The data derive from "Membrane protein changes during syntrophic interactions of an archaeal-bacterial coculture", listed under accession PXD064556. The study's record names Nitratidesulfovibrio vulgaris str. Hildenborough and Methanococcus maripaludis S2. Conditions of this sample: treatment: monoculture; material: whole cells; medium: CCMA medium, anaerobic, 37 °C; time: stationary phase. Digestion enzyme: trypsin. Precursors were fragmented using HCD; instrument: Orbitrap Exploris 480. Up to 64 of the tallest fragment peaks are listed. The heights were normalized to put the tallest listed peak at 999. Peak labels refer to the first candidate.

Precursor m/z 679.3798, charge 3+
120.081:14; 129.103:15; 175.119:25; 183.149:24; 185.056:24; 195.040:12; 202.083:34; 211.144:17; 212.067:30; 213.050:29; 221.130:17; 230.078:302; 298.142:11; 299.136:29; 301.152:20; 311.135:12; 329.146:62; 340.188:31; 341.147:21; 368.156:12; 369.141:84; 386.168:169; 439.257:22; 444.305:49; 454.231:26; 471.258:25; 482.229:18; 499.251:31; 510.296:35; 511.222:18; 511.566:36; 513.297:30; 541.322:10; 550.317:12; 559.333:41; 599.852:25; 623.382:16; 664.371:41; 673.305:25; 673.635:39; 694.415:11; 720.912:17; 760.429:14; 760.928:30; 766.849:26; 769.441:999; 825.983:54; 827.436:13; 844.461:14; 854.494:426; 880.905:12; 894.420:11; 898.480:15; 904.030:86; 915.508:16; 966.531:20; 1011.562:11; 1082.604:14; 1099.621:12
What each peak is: 175.119 = y1 +R; 444.305 = y3 +RL; 559.333 = y4 +D; 844.461 = y7 +AVD; 915.508 = y8 +A; 1099.621 = y10 +AI; 550.317 = y10^2+; 599.852 = y11^2+ +V; 664.371 = y12^2+ +E; 720.912 = y13^2+ +I; 769.441 = y14^2+ +P; 825.983 = y15^2+ +I; 854.494 = y16^2+ +G; 904.030 = y17^2+ +V; 230.078 = b2 +DN; 329.146 = b3 +V; 386.168 = b4 +G; 499.251 = b5 +I; 541.322 = y4-H2O; 827.436 = y7-NH3; 898.480 = y8-NH3; 1011.562 = y9-NH3; 1082.604 = y10-NH3; 760.429 = y14-H2O^2+; 760.928 = y14-NH3^2+; 212.067 = b2-H2O; 213.050 = b2-NH3; 311.135 = b3-H2O; 368.156 = b4-H2O; 369.141 = b4-NH3; 482.229 = b5-NH3; 202.083 = a2; 301.152 = a3; 471.258 = a5; 183.149 = IP-CO internal; 211.144 = IP internal; 340.188 = PIE internal; 439.257 = PIEV internal; 510.296 = PIEVA internal; 623.382 = PIEVAI internal
Sequence: DNVGIPIEVAIAAVDDRLR (confidence 0.99)
Mods: none; Chemical formula: C88H150N26O29; Calculated mass: 2035.1062 Da; Mass error: +5.6 ppm; Matched intensity: 88%; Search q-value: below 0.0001; Source protein: Archaeal glutamate synthase [NADPH] (gltB, Q6M137); Position in protein: 359-377; Protein's organism: Methanococcus maripaludis; Order not fixed by the main ion series: D1-N2, A10-I11, A13-D15, R17-L18